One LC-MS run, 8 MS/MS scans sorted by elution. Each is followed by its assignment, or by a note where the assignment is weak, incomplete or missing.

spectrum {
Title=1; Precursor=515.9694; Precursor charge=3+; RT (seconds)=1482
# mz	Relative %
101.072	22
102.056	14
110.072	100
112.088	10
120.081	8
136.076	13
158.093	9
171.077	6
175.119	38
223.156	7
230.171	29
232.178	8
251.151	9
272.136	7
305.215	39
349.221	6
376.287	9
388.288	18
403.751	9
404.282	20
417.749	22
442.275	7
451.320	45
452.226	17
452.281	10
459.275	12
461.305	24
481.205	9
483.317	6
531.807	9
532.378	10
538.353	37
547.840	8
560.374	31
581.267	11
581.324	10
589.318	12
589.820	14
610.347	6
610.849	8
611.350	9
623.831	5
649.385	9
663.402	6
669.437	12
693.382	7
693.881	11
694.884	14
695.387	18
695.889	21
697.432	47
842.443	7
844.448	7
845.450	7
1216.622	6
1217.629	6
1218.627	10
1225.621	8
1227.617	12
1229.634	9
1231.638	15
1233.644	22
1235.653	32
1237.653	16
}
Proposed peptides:
1. [+304.2071]-VK[+304.2071]EEYNR [60%]
What each peak is: 102.056: imm E; 112.088: imm R-NH3; 136.076: imm Y; 158.093: y1-NH3; 175.119: y1; 272.136: y2-NH3; 305.215: cleaved tag; 376.287: a1; 404.282: b1; 452.226: y3; 483.317: b3^2; 547.840: b4^2; 581.267: y4

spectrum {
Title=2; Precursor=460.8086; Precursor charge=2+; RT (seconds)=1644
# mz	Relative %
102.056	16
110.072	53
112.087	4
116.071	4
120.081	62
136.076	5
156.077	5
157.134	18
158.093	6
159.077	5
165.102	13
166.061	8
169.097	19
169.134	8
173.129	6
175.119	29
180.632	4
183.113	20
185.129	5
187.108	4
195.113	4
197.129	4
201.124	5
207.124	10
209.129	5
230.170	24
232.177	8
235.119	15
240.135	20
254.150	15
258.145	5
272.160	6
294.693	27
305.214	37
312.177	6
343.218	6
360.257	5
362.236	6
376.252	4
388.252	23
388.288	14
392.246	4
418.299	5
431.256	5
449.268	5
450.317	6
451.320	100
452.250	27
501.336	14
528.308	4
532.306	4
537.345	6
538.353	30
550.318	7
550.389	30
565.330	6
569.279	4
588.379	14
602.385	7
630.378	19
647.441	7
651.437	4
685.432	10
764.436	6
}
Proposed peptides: none found

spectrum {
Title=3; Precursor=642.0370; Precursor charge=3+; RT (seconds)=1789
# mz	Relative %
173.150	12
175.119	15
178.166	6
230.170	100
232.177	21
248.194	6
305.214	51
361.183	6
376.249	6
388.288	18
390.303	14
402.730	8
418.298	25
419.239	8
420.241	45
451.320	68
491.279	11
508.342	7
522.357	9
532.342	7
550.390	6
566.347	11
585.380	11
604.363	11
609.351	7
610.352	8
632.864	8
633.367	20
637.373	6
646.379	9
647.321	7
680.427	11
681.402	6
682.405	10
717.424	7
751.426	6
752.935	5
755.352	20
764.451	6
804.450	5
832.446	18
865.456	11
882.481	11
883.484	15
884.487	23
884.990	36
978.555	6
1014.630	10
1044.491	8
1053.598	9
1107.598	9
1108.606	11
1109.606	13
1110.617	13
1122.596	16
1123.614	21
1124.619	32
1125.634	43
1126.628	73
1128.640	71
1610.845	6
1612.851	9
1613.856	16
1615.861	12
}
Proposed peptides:
1. [+304.2071]-DYGDGK[+304.2071]GTAK[+304.2071] [80%]
What each peak is: 305.214: cleaved tag; 420.241: b1; 451.320: y1; 522.357: y2; 585.380: y6^2; 680.427: y4; 752.935: y9^2; 755.352: b4

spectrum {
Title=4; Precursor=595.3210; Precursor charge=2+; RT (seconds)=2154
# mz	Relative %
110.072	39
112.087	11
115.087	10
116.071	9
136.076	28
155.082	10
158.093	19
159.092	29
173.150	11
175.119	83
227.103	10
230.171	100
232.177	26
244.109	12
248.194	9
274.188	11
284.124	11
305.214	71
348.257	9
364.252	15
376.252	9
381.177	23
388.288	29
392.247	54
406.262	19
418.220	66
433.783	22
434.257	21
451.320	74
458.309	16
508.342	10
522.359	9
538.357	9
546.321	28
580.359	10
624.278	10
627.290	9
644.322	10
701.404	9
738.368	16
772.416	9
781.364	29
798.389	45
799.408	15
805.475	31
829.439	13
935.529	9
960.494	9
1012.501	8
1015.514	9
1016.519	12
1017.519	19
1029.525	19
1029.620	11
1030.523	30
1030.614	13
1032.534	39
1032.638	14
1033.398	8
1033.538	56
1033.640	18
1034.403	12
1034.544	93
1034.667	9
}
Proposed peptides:
1. [+304.2071]-SPGPEGWR [65%]
What each peak is: 112.087: imm R-NH3; 158.093: y1-NH3; 159.092: imm W; 175.119: y1; 284.124: int GPE; 305.214: cleaved tag; 364.252: a1; 381.177: int PGPE; 392.247: b1; 418.220: y3; 546.321: b3; 624.278: int PGPEGW; 627.290: y5-NH3; 644.322: y5; 772.416: b5; 781.364: y7-NH3; 798.389: y7; 829.439: b6; 1015.514: b7; 1016.519: b7 iso1

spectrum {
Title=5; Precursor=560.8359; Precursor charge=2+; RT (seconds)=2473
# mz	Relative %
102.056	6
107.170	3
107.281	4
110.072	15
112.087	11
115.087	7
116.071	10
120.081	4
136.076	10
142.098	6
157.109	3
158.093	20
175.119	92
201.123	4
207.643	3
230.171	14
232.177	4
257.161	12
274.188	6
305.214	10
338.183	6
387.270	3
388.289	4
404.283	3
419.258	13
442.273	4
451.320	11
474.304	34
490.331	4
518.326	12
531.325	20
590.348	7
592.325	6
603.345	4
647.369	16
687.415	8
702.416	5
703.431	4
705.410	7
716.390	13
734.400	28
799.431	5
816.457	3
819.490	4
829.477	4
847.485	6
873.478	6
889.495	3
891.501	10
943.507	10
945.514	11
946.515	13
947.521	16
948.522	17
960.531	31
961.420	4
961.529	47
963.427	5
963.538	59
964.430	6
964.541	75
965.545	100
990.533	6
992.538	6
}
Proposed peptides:
1. [+304.2071]-NVESIVR [90%]
Precursor mass error: -0.0 ppm
Share of listed intensity explained: 34%
Cleavages seen: 6 of 6
What each peak is: 102.056: imm E; 112.087: imm R-NH3; 157.109: y1-H2O; 158.093: y1-NH3; 175.119: y1; 257.161: y2-NH3; 274.188: y2; 305.214: cleaved tag; 387.270: y3; 419.258: b1; 474.304: y4; 490.331: a2; 518.326: b2; 603.345: y5; 647.369: b3; 702.416: y6; 716.390: b4-H2O; 734.400: b4; 819.490: a5; 829.477: b5-H2O; 847.485: b5

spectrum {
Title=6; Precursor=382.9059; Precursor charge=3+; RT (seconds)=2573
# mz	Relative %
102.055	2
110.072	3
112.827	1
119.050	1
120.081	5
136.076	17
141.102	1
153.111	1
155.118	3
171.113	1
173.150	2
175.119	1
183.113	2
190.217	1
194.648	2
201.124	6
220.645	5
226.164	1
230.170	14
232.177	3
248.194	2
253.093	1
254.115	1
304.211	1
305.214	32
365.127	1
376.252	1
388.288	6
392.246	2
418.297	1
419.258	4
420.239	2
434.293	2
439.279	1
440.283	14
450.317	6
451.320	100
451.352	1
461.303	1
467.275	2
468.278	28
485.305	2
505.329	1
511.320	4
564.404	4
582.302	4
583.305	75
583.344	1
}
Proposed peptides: unidentified

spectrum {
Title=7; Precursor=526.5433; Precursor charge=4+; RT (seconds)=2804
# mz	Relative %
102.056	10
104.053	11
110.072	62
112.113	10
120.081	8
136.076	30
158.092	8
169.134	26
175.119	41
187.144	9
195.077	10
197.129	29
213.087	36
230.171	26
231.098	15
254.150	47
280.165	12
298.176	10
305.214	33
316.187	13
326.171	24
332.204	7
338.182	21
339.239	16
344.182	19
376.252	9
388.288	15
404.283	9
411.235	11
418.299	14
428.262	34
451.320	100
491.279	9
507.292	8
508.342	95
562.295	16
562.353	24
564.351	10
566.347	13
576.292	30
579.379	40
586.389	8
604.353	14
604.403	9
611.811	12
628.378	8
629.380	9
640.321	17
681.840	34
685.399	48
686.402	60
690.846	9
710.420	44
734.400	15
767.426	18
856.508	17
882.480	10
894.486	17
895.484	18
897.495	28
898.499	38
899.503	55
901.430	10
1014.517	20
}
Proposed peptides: no peptide assigned

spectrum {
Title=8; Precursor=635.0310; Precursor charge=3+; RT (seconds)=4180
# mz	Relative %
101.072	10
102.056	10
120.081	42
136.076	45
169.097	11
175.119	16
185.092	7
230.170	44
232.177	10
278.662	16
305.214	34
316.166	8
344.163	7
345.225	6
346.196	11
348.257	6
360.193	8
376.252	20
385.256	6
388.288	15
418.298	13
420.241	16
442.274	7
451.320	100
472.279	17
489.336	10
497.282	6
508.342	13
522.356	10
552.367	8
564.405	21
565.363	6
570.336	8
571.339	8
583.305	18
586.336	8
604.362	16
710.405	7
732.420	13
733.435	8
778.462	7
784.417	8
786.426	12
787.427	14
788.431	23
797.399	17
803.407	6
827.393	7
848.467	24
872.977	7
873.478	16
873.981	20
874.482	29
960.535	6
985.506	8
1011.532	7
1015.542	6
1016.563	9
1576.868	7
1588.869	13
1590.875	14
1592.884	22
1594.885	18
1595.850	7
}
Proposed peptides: no reliable match

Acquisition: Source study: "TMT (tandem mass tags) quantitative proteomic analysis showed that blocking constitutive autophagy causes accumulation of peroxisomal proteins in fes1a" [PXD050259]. Organism: Arabidopsis thaliana. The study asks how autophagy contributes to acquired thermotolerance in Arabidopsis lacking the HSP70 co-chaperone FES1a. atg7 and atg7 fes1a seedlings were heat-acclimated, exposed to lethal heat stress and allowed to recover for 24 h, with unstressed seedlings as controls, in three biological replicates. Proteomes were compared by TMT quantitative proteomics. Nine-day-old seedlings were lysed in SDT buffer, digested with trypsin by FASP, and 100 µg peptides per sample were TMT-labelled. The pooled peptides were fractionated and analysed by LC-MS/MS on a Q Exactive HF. Conditions of this sample: material: seedlings; medium: MS solid medium. Protein digestion was performed with trypsin. For these measurements the instrument was Q Exactive HF and fragmentation was done by HCD.